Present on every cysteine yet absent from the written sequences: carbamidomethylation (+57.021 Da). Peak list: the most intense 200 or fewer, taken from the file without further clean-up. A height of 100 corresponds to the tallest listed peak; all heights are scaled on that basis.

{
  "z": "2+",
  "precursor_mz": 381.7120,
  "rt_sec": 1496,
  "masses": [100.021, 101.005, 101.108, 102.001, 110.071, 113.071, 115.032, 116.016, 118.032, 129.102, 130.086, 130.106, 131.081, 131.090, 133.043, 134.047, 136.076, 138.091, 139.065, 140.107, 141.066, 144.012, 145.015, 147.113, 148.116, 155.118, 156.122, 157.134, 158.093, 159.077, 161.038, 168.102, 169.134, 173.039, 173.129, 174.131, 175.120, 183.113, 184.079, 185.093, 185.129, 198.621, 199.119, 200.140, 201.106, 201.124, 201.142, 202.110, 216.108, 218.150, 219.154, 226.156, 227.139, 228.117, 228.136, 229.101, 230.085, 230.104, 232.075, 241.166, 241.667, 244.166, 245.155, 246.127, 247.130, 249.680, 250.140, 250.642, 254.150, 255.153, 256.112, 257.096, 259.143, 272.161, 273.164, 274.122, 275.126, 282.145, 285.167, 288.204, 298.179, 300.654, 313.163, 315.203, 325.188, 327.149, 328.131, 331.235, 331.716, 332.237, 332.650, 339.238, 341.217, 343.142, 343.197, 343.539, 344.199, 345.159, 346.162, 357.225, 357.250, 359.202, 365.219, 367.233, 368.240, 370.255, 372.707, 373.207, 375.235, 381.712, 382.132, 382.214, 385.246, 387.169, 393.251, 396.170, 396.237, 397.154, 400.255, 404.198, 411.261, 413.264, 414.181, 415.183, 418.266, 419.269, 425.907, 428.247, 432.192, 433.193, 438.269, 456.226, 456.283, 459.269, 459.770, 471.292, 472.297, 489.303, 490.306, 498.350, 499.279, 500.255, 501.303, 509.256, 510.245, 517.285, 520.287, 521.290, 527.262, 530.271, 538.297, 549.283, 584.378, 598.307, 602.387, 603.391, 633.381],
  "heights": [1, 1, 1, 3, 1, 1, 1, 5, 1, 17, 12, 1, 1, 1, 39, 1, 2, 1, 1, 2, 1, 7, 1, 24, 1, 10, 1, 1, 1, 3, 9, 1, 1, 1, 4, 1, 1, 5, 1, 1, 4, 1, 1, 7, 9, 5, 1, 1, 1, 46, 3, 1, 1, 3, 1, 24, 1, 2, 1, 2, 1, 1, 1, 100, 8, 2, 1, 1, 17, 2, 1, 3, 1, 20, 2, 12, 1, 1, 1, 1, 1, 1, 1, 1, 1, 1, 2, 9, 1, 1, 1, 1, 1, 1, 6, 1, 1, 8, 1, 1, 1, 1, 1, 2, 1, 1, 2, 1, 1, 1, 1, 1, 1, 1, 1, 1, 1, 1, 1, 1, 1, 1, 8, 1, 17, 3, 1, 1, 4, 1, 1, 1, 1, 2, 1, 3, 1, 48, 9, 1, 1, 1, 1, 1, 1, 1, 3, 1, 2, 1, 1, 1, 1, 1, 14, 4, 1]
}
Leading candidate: CLASIAK
How sure: 0.99
Chemical formula: C32H59N9O10S
Precursor mass error: -1.5 ppm
Matched intensity: 77%
Cleavages seen: 6 of 6
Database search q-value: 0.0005
Order not shown by the fragments: none
Identified fragments:
101.108,K immonium
129.102,y1-H2O
130.086,y1-NH3
130.106,y1-H2O M+1
131.081,internal-AS-CO
131.090,y1-NH3 M+1
133.043,a1
134.047,a1 M+1
141.066,internal-AS-H2O
147.113,y1
148.116,y1 M+1
157.134,internal-LA-CO
159.077,internal-AS
185.129,internal-LA
200.140,y2-H2O
201.124,y2-NH3
201.142,y2-H2O M+1
218.150,y2
219.154,y2 M+1
245.155,y5 2+
246.127,a2
247.130,a2 M+1
254.150,internal-LAS-H2O
255.153,internal-LAS-H2O M+1
256.112,b2-H2O
272.161,internal-LAS
273.164,internal-LAS M+1
274.122,b2
275.126,b2 M+1
327.149,b3-H2O
331.235,y3
332.237,y3 M+1
343.197,internal-ASIA
344.199,internal-ASIA M+1
345.159,b3
346.162,b3 M+1
372.707,precursor-H2O 2+
373.207,precursor-H2O 2+ M+1
381.712,precursor 2+
382.214,precursor 2+ M+1
385.246,internal-LASI
400.255,y4-H2O
404.198,a4
414.181,b4-H2O
415.183,b4-H2O M+1
418.266,y4
419.269,y4 M+1
432.192,b4
433.193,b4 M+1
471.292,y5-H2O
472.297,y5-H2O M+1
489.303,y5
490.306,y5 M+1
527.262,b5-H2O
584.378,y6-H2O
598.307,b6-H2O
602.387,y6
603.391,y6 M+1

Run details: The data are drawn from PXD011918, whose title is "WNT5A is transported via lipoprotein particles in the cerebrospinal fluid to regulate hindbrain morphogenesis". Organism(s): Rattus norvegicus. Cleaved with trypsin. The instrument used was LTQ Orbitrap Elite.